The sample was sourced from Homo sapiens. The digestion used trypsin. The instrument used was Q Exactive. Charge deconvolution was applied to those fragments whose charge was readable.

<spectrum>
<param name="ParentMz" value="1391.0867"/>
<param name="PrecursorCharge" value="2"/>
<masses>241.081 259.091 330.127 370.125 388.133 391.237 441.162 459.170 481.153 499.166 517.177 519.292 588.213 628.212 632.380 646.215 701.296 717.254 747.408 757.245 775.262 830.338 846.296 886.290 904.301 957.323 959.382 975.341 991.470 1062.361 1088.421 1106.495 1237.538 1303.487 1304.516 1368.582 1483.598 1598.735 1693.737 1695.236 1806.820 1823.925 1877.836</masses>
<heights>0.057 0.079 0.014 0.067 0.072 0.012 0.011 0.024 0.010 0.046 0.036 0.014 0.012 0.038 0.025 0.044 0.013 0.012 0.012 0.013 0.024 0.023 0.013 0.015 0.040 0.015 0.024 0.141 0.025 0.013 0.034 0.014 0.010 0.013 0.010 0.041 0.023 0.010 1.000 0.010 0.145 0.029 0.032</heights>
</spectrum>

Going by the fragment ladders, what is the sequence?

The precursor, m/z 1391.0867 with charge state 2+, has neutral mass 2780.159 Da.

y series, C-terminal end first, starting from the mass of water plus a proton (19.018):
y? 391.237: +372.219 = residues not identified by this step
y? 519.292: +128.055 = Q
y? 632.380: +113.088 = L/I
y? 747.408: +115.028 = D
y? 991.470: +244.062 = possibly D + E
y? 1106.495: +115.025 = D
y? 1237.538: +131.043 = M
y? 1368.582: +131.044 = M
y? 1483.598: +115.016 = D
y? 1693.737: +210.139 = possibly L/I + P
y? 1806.820: +113.083 = L/I
Going from the last y ion to the whole peptide (MH+): 974.35 = residues not identified by this step

b fragments, read from the N-terminus, starting with one proton (1.007):
b2 259.091: +258.084 = tentatively E + E
b3 388.133: +129.042 = E
b4 517.177: +129.044 = E
b5 646.215: +129.038 = E
b6 775.262: +129.047 = E
b7 904.301: +129.039 = E
b8 975.341: +71.040 = A
b9 1088.421: +113.080 = L/I

Result: [258.084]EEEEEAL[210.139]DMMD[244.062]DLQ[372.219], incomplete where a mass is shown. L stands for leucine or isoleucine, which have the same mass.

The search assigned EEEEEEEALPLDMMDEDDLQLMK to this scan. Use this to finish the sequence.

EE accounts for the 258.084 gap (calc. 258.085).
PL accounts for the 210.139 gap (calc. 210.137).
ED accounts for the 244.062 gap (calc. 244.070).
LMK accounts for the 372.219 gap (calc. 372.220).
Calculated mass 2780.160 Da; observed 2780.159 Da.

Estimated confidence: secure
Assignments: 241.081 b2-H2O, 259.091 b2, 330.127 int. EEA, 370.125 b3-H2O, 388.133 b3, 391.237 y3, 459.170 int. EEEA, 499.166 b4-H2O, 517.177 b4, 519.292 y4, 628.212 b5-H2O, 632.380 y5, 646.215 b5, 747.408 y6, 757.245 b6-H2O, 775.262 b6, 886.290 b7-H2O, 904.301 b7, 957.323 b8-H2O, 975.341 b8, 991.470 y8, 1088.421 b9, 1106.495 y9, 1237.538 y10, 1368.582 y11, 1483.598 y12, 1693.737 y14, 1806.820 y15, 1877.836 y16